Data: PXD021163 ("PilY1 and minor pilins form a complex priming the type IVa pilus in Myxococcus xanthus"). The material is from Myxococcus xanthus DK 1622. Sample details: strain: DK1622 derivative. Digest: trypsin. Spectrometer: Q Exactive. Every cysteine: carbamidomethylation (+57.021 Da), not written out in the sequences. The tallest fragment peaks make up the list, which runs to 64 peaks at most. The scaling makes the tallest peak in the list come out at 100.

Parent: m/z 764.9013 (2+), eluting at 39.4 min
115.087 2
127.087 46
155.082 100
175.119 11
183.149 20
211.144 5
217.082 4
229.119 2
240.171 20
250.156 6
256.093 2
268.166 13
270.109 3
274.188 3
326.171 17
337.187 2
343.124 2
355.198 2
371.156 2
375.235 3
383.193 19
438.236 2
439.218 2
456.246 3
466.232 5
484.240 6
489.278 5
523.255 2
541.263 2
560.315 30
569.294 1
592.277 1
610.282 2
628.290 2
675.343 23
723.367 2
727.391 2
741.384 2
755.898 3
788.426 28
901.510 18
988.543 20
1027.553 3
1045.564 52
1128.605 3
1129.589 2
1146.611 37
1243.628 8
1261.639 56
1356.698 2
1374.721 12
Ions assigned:
ion	m/z
y1 +R	175.12
y2 +V	274.19
y3 +T	375.24
y4 +N	489.28
y5 +A	560.32
y6 +D	675.34
y7 +L	788.43
y8 +L	901.51
y9 +S	988.54
y10 +G	1045.56
y11 +T	1146.61
y12 +D	1261.64
y13 +I	1374.72
b2 +GP	155.08
b3 +I	268.17
b4 +D	383.19
b5 +T	484.24
b6 +G	541.26
b7 +S	628.29
b8 +L	741.38
y10-H2O	1027.55
y11-H2O	1128.61
y11-NH3	1129.59
y12-H2O	1243.63
y14-H2O²⁺	727.39
b3-H2O	250.16
b5-H2O	466.23
b6-H2O	523.26
b7-H2O	610.28
b8-H2O	723.37
a2	127.09
a3	240.17
a4	355.20
a5	456.25
precursor-H2O²⁺	755.90
int PI-CO	183.15
int PI	211.14
int DT	217.08
int ID	229.12
int PID	326.17
Best match: GPIDTGSLLDANTVR (confident, 99%)
PTMs: none
Molecular formula: C64H109N19O24
Precursor error: -0.8 ppm
Matched intensity: 97%
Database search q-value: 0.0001
Neutral mass: 1527.788 Da
Residues the ladder does not order: G1-P2